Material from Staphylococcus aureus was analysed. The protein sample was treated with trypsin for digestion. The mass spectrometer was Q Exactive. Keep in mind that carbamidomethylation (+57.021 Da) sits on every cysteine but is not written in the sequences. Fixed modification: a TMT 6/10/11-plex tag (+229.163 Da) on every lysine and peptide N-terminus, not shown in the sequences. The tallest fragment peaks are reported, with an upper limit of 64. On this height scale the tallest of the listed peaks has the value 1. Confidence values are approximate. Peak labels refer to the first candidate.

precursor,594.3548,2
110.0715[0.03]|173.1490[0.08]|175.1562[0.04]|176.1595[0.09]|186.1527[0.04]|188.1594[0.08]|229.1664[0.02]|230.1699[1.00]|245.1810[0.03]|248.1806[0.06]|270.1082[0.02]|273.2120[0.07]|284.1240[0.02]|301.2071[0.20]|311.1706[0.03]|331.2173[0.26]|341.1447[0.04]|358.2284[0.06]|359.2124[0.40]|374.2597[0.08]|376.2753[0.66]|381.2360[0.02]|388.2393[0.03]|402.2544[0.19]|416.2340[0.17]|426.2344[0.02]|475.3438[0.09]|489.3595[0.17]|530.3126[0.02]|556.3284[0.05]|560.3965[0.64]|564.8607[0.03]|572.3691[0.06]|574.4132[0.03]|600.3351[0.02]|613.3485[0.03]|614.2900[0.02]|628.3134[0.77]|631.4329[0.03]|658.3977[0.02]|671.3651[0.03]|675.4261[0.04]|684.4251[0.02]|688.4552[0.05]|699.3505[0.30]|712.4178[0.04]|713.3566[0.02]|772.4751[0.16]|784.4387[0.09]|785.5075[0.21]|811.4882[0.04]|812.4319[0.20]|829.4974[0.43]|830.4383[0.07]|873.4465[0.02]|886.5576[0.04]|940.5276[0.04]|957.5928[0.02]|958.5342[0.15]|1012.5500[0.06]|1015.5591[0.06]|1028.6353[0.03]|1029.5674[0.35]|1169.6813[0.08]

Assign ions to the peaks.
{"376.28": "y1", "489.36": "y2", "560.40": "y3", "675.43": "y4", "772.48": "y5", "829.50": "y6", "359.21": "b1", "416.23": "b2", "628.31": "b4", "699.35": "b5", "812.43": "b6", "658.40": "y4-NH3", "811.49": "y6-H2O", "331.22": "a1", "388.24": "a2", "784.44": "a6", "270.11": "int(GPD)", "284.12": "int(PDA)", "341.14": "int(GPDA)", "230.17": "intact tag"}

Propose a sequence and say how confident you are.
EGPDAIK (near certain)

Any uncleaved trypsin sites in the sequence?
No missed sites.

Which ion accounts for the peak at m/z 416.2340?
The identity of the m/z 416.2340 peak is b2: the first 2 residues (EG), charge 1+.

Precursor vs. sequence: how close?
The deviation from the calculated m/z of 594.3554 is -1.1 ppm.